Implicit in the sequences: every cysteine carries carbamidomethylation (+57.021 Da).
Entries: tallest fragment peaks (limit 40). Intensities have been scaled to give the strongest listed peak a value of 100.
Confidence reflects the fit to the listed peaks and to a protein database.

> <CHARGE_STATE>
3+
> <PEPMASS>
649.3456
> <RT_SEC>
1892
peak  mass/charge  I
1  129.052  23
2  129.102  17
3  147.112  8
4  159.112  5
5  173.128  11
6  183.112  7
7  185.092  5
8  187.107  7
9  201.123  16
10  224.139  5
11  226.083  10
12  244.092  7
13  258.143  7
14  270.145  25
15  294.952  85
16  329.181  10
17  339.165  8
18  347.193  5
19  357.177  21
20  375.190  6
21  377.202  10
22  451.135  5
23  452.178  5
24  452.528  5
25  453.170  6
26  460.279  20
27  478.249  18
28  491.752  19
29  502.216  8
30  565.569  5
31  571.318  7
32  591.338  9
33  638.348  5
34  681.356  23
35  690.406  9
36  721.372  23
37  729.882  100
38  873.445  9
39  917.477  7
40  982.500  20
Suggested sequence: ISSSLPSGNNNGKVLTTEK (prob. 99%)
Mods: none | Calculated mass: 1945.0116 Da | Explained intensity: 55% | Backbone bonds with an ion: 9 of 18 | Organism: Homo sapiens | Observed mass: 1945.015 Da | Order not shown by the fragments: I1-S2, S7-K13, T17-E18
Peak assignments: 129.102 -> y(1)-H2O, 147.112 -> y(1), 173.128 -> a(2), 183.112 -> b(2)-H2O, 185.092 -> internal PS, 201.123 -> b(2), 258.143 -> y(2)-H2O, 270.145 -> b(3)-H2O, 347.193 -> a(4), 357.177 -> b(4)-H2O, 375.190 -> b(4), 377.202 -> y(3), 478.249 -> y(4), 591.338 -> y(5), 681.356 -> y(13)++, 690.406 -> y(6), 721.372 -> y(14)-NH3++, 729.882 -> y(14)++, 873.445 -> y(17)++

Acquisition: The specimen is from Homo sapiens. The protease here was trypsin. Fragmentation method: HCD.